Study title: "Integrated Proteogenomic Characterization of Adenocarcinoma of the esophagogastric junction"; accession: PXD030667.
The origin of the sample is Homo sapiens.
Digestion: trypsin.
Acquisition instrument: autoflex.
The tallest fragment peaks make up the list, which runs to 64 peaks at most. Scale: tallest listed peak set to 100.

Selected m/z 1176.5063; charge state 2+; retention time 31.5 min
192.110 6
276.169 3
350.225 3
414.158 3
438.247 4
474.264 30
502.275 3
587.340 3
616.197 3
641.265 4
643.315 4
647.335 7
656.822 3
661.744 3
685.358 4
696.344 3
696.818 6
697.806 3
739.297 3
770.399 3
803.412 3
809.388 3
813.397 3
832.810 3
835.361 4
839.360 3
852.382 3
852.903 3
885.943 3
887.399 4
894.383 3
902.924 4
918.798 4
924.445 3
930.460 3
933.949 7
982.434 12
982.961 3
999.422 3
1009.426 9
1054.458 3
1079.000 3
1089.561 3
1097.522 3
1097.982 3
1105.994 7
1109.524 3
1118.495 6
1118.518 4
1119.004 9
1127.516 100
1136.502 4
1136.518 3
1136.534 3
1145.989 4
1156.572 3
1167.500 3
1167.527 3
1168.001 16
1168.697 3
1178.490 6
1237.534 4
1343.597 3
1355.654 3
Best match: SWDSSSPVDRPEPEAAS[Phospho]PTTR - highly likely, 90%
PTMs: phosphorylation on S17
Matched intensity: 51%
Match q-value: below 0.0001
Protein: Zinc finger C3HC-type protein 1 (ZC3HC1, Q86WB0)
Position in protein: 354-374
Residues the ladder does not order: S1-D3, S4-E12, P13-A16, P18-T19, T20-R21
Peak assignments: 276.169 (y2) | 474.264 (y4) | 641.265 (y5) | 1009.426 (y9) | 982.434 (y18(2+)) | 1343.597 (b12) | 685.358 (y7-H3PO4) | 894.383 (y8-H2O) | 647.335 (y12-H3PO4(2+)) | 1127.516 (precursor-H3PO4(2+)) | 1167.500 (precursor-H2O(2+)) | 1168.001 (precursor-NH3(2+))